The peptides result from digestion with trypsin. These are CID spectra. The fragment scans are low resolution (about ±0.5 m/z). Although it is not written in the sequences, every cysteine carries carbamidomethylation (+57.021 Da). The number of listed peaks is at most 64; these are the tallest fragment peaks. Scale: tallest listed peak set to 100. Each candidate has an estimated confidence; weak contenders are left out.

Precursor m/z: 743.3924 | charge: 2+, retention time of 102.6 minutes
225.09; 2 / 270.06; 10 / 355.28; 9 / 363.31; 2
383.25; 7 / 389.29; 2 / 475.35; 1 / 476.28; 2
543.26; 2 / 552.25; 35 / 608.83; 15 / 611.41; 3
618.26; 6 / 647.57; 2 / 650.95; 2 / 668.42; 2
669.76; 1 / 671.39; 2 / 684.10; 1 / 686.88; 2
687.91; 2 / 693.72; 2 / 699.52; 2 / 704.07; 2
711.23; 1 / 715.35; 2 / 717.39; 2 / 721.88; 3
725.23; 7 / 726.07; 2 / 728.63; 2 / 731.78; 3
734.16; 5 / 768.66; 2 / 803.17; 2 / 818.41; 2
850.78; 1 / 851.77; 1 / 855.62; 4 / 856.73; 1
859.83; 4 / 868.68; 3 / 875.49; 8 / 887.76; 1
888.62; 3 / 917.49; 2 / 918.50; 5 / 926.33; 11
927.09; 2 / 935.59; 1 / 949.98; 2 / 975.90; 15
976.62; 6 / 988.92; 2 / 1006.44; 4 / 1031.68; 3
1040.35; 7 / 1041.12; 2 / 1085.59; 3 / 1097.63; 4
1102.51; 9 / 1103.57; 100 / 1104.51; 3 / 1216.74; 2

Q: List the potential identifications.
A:
1. LGVIPMGTVNDFGR[Label:13C(6)15N(4)] - almost certain

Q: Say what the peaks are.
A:
  389.29 y3 +FGR[Label:13C(6)15N(4)]
  618.26 y5 +ND
  717.39 y6 +V
  818.41 y7 +T
  875.49 y8 +G
  1006.44 y9 +M
  1103.57 y10 +P
  552.25 y10²⁺
  608.83 y11²⁺ +I
  270.06 b3 +LGV
  383.25 b4 +I
  611.41 b6 +PM
  868.68 b9 +GTV
  1097.63 b11 +ND
  1085.59 y10-H2O
  355.28 a4
  1104.51 y10+i

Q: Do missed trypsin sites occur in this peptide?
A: No site was missed.

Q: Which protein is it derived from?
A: Diacylglycerol kinase (dagK, A6QIC6), residues 87 to 100.